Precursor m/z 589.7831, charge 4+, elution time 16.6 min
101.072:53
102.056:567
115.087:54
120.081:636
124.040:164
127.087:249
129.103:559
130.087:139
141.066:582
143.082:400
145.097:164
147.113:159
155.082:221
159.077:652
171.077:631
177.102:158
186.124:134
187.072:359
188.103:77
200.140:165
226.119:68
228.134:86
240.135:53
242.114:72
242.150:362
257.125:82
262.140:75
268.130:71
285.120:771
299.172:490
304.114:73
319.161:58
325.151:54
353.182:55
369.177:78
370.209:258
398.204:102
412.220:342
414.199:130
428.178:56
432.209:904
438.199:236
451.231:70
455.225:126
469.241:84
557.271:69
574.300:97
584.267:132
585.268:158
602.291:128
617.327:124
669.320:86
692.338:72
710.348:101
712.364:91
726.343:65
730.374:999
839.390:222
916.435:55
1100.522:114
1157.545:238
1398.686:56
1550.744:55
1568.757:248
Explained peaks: 147.113 (y1), 262.140 (y2), 319.161 (y3), 432.209 (y4), 617.327 (y6), 730.374 (y7), 916.435 (y9), 1100.522 (y11), 1157.545 (y12), 1398.686 (y14), 1568.757 (y16), 187.072 (b2), 584.267 (b6), 129.103 (y1-H2O), 130.087 (y1-NH3), 414.199 (y4-H2O), 712.364 (y7-H2O), 1550.744 (y16-H2O), 159.077 (a2), 242.114 (int(GPS)), 285.120 (int(P[Oxidation]GN)), 299.172 (int(GP[Oxidation]K)), 370.209 (int(KGPS)), 398.204 (int(P[Oxidation]GNI)), 412.220 (int(P[Oxidation]GP[Oxidation]K)), 455.225 (int(P[Oxidation]GNIG)), 469.241 (int(P[Oxidation]GP[Oxidation]KG)), 602.291 (int(P[Oxidation]GNIGF)), 102.056 (imm E), 120.081 (imm F)
Likeliest peptide: GEP[Oxidation]GNIGFP[Oxidation]GP[Oxidation]KGPSGEP[Oxidation]GKP[Oxidation]GDK
Confidence: 70%
Measured neutral mass: 2355.103 Da

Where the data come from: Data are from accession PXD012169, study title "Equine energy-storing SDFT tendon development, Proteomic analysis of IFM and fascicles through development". The origin of the sample is Equus caballus. The sample: material: superficial digital flexor tendon interfascicular matrix; time: 1-2 years. Proteins were subjected to digestion with trypsin. Acquisition was done on Q Exactive.